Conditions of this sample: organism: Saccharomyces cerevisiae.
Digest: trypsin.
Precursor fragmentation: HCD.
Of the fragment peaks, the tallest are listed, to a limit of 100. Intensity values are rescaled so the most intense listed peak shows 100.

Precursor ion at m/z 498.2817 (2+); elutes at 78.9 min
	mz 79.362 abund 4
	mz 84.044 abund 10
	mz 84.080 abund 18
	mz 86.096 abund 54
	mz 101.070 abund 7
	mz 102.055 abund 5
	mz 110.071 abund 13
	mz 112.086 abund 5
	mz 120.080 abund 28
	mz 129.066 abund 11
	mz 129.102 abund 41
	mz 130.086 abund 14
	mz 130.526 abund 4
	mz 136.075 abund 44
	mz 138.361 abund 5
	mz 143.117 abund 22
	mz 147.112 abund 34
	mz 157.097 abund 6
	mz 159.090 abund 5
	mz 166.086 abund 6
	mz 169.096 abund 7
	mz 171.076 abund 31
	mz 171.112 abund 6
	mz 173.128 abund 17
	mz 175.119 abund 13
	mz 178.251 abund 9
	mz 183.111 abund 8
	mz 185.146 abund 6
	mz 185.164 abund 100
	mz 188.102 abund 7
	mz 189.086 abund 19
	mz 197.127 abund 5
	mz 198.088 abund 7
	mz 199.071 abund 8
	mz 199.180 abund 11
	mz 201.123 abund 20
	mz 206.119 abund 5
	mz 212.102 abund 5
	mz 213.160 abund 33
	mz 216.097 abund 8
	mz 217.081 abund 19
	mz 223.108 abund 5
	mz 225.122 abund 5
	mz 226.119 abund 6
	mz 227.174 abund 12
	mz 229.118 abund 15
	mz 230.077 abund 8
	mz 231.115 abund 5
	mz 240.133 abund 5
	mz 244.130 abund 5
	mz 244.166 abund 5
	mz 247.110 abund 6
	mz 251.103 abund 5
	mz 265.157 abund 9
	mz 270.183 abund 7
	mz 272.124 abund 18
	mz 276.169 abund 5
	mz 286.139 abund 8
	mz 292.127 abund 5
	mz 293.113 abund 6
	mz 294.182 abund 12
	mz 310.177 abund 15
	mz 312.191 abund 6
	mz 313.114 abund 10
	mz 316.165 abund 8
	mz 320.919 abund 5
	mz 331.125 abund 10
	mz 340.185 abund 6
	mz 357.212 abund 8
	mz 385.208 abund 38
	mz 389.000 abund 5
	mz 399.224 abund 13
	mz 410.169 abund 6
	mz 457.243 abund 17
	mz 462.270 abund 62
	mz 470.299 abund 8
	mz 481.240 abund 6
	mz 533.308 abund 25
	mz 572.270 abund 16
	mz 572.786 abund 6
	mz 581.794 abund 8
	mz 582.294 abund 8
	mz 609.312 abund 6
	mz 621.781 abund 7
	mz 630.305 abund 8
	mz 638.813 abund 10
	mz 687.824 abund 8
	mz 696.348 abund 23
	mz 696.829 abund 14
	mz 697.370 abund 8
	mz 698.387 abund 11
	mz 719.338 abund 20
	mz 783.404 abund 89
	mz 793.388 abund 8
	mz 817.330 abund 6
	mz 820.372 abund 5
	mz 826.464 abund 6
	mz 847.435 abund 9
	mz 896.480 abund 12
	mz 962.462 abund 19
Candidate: VLSYAPAFK
Certainty: 98%
Competing matches: n/a
Modified residues: none
Theoretical neutral mass: 994.5488 Da
Matched intensity: 42%
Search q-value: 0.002
Observed mass: 994.549 Da
Marked peaks: 185.164 = a2; 783.404 = y7; 462.270 = y4; 86.096 = imm. L/I; 136.075 = imm. Y; 129.102 = y1-H2O; 147.112 = y1; 213.160 = b2; 120.080 = imm. F; 533.308 = y5; 84.080 = imm. K-NH3; 130.086 = y1-NH3; 896.480 = y8; 294.182 = y2; 316.165 = int. PAF; 240.133 = int. APA; 276.169 = y2-H2O